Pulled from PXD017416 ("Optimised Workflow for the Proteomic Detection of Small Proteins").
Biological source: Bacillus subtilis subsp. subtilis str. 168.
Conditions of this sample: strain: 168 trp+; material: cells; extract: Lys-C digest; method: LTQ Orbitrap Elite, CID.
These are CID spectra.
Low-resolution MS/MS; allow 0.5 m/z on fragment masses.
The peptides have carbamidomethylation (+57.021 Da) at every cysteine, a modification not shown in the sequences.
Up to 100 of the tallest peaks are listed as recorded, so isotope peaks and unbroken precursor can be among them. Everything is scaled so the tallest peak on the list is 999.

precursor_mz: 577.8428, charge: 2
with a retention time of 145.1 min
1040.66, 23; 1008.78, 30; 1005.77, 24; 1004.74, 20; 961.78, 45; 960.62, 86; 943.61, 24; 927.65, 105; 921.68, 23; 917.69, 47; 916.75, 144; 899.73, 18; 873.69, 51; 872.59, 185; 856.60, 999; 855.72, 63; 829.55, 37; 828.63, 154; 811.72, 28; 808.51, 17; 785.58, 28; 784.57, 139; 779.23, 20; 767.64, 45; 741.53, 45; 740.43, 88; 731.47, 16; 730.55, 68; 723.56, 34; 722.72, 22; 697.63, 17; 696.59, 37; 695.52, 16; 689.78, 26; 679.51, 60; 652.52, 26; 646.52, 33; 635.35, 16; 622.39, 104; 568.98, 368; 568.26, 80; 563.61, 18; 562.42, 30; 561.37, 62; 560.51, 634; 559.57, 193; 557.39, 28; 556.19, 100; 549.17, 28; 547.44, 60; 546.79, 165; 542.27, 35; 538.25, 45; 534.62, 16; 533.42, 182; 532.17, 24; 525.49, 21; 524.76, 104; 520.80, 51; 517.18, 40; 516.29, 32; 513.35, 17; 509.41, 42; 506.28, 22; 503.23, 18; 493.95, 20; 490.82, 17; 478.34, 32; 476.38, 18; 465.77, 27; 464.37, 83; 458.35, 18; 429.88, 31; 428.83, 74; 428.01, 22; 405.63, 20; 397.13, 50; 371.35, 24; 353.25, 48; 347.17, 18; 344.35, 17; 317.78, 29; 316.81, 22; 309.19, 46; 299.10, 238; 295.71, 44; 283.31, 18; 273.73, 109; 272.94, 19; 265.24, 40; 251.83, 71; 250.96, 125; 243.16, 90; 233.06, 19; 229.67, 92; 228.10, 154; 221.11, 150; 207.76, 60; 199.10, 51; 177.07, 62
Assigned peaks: y5 = 533.42, y6 +L = 646.52, y8 +PI = 856.60, y9 +A = 927.65, y9++ = 464.37, y10 +L = 1040.66, b2 +[+43.0058]-AL = 228.10, b3 +A = 299.10, b5 +PI = 509.41, b6 +L = 622.39, b7 +G = 679.51, b9 +EI = 921.68, b10 +S = 1008.78, y5-NH3 = 516.29, p-H2O++ = 568.98, y5 13C = 534.62
Leading candidate: [+43.0058]-ALAPILGEISK
Match confidence: 85%
Mods: carbamylation on the N-terminus; Matched intensity: 34%; Backbone bonds with an ion: 8 of 10; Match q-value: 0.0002; From protein: Uncharacterized HTH-type transcriptional regulator YvaP (yvaP, O32238); Residues: 86-96; Residues the ladder does not order: P4-I5, E8-I9